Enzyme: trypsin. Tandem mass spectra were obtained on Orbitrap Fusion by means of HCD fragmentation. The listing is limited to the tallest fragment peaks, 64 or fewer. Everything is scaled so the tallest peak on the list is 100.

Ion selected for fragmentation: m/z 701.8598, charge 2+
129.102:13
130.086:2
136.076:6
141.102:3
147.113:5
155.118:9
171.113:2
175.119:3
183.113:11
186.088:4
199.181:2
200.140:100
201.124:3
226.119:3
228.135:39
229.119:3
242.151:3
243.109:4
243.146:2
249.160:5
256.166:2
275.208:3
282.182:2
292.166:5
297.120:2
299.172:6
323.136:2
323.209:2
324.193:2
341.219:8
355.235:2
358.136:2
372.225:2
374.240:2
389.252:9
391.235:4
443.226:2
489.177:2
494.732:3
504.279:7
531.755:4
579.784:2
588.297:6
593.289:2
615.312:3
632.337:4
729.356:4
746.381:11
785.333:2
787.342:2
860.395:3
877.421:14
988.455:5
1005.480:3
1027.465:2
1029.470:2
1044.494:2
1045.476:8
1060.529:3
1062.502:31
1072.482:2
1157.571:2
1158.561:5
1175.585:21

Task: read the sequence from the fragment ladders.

The precursor m/z of 701.8598 at charge 2+ translates to a neutral mass of 1401.705 Da.

We read the y series from the C-terminus, starting from water plus a proton (19.018):
y1 147.113: +128.095 = K
y2 275.208: +128.095 = K
y3 389.252: +114.044 = N
y4 504.279: +115.027 = D
y5 632.337: +128.058 = Q
y6 746.381: +114.044 = N
y7 877.421: +131.040 = M
y8 1005.480: +128.059 = Q
y9 1062.502: +57.022 = G
y10 1175.585: +113.083 = L/I
Subtracting the last y ion from MH+: 227.13 = possibly A + R, or L/I + N, or Q + V (order not shown)

b series, read from the N-terminus, beginning at a proton (1.007):
b2 228.135: +227.128 = possibly A + R, or L/I + N, or Q + V (order not shown)
b3 341.219: +113.084 = L/I

Combined: [gap 227.128]LGQMNQDNKK. These steps give only the mass of each gap. Mass does not tell L from I, so L stands for either.

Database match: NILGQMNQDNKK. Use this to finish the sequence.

Gap 227.128 -> NI (227.127)
Its calculated mass is 1401.703 Da, and the precursor gives 1401.705.

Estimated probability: 99%
Annotated peaks:
147.113 → y_1
275.208 → y_2
389.252 → y_3
504.279 → y_4
632.337 → y_5
746.381 → y_6
877.421 → y_7
1005.480 → y_8
1062.502 → y_9
531.755 → y_9^2
1175.585 → y_10
588.297 → y_10^2
228.135 → b_2
341.219 → b_3
129.102 → y_1-18
130.086 → y_1-17
372.225 → y_3-17
615.312 → y_5-17
729.356 → y_6-17
860.395 → y_7-17
988.455 → y_8-17
494.732 → y_8-17^2
1044.494 → y_9-18
1045.476 → y_9-17
1157.571 → y_10-18
1158.561 → y_10-17
579.784 → y_10-17^2
323.209 → b_3-18
324.193 → b_3-17
200.140 → a_2
171.113 → int(LG)
186.088 → int(GQ)
243.109 → int(NQ)
243.146 → int(NK)
299.172 → int(LGQ)
358.136 → int(NQD)
489.177 → int(MNQD)